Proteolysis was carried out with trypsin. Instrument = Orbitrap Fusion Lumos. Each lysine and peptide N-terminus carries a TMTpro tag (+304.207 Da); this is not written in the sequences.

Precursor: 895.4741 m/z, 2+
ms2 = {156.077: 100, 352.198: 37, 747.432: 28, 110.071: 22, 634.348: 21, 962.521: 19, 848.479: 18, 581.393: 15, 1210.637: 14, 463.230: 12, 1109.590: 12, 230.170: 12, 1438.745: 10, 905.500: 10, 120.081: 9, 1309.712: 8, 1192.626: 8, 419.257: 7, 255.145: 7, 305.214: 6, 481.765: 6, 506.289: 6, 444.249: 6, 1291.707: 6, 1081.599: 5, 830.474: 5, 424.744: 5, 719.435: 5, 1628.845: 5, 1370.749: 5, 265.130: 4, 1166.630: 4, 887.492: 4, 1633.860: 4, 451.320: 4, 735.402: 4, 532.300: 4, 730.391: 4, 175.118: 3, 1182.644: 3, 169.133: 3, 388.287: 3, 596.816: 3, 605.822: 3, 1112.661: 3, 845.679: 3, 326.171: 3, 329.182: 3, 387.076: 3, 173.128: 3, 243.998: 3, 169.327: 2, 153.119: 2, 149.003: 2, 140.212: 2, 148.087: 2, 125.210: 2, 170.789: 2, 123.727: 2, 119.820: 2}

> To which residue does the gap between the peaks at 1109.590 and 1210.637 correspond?
Subtraction gives 101.047, which matches the residue mass of threonine (T) (101.048).

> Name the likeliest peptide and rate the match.
NSQLTGGFTVEPVH [99%]

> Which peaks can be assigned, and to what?
156.077 y1, 352.198 y3, 747.432 b4, 110.071 immonium H, 634.348 b3, 962.521 b7, 848.479 b5, 1210.637 b9, 463.230 y4-H2O, 1109.590 b8, 1438.745 b11, 905.500 b6, 120.081 immonium F, 1309.712 b10, 1192.626 b9-H2O, 419.257 b1, 255.145 y2, 305.214 intact tag, 506.289 b2, 1081.599 a8, 830.474 b5-H2O, 719.435 a4, 887.492 b6-H2O, 1182.644 a9, 326.171 int VEP, 329.182 int SQL

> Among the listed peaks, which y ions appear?
y1, y2 and y3.